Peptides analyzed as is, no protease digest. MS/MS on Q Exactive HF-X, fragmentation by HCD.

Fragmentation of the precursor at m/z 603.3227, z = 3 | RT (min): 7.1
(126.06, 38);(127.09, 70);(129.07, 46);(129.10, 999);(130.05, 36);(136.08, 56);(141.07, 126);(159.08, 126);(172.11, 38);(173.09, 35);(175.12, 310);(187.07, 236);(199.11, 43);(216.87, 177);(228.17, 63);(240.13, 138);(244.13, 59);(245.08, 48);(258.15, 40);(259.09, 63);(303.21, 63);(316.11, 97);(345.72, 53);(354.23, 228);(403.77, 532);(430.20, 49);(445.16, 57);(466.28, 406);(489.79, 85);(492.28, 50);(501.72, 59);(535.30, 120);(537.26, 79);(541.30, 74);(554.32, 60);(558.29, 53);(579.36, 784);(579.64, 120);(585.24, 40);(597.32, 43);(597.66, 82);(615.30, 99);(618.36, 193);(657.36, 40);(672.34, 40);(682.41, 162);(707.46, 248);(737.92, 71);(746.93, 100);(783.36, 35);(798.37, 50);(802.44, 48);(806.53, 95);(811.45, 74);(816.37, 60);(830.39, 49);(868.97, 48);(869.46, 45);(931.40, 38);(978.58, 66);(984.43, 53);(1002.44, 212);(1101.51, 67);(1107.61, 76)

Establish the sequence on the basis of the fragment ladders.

With m/z 603.3227 and charge 3+, the precursor has a neutral mass of 1806.946 Da.

y ladder as read from the C-terminus, with water plus a proton (19.018) as the base:
y1 175.12: +156.10 = R
y2 303.21: +128.09 = K
y3 466.28: +163.07 = Y
y4 579.36: +113.08 = L/I
y5 707.46: +128.10 = K
y6 806.53: +99.07 = V
y8 978.58: +172.05 = a mass that would fit D + G
y9 1107.61: +129.03 = E
Beyond the last y ion, up to the whole peptide (MH+): 700.34 = an unread stretch

b series, read from the N-terminus, starting from a proton (1.007):
b 187.07: +186.06 = a mass that would fit W, or A + D, or E + G
b 316.11: +129.04 = E
b 445.16: +129.05 = E
b 830.39: +385.23 = an unread stretch
b 1002.44: +172.05 = a mass that would fit D + G
b 1101.51: +99.07 = V

From b 445.16, y 1107.61 and the neutral mass: 256.19 = maybe K + K

Reading, N- to C-terminus: <gap 186.06>EE<gap 256.19>E<gap 172.05>VKLYKR (unresolved stretches are given as masses). Any L could be I.

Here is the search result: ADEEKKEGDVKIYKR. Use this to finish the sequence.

- AD: calculated 186.064, observed 186.06
- KK: calculated 256.190, observed 256.19
- GD: calculated 172.048, observed 172.05
The whole peptide comes to 1806.948 Da, against 1806.946 measured.

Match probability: 0.99
Peak annotations: 579.36 (y(4)), 403.77 (y(6)++), 466.28 (y(3)), 175.12 (y(1)), 707.46 (y(5)), 187.07 (b(2)), 354.23 (y(5)++), 1002.44 (b(9)), 618.36 (y(10)++), 682.41 (y(11)++), 240.13 (int(EK-H2O)), 159.08 (a(2)), 579.64 (y(14)+++), 746.93 (y(12)++), 615.30 (b(11)++), 316.11 (b(3)), 806.53 (y(6)), 489.79 (y(8)++), 597.66 (p-NH3+++), 1107.61 (y(9)), 541.30 (y(13)+++), 811.45 (y(13)++), 737.92 (y(12)-H2O++), 1101.51 (b(10)), 978.58 (y(8)), 228.17 (int(VK)), 303.21 (y(2)), 259.09 (int(EE)), 554.32 (y(9)++), 501.72 (b(9)++), 445.16 (b(4)), 136.08 (immonium Y), 345.72 (y(5)-NH3++), 984.43 (b(9)-H2O), 830.39 (b(7)), 245.08 (int(DE)), 802.44 (y(13)-H2O++), 868.97 (y(14)++), 597.32 (p-H2O+++), 258.15 (int(EK))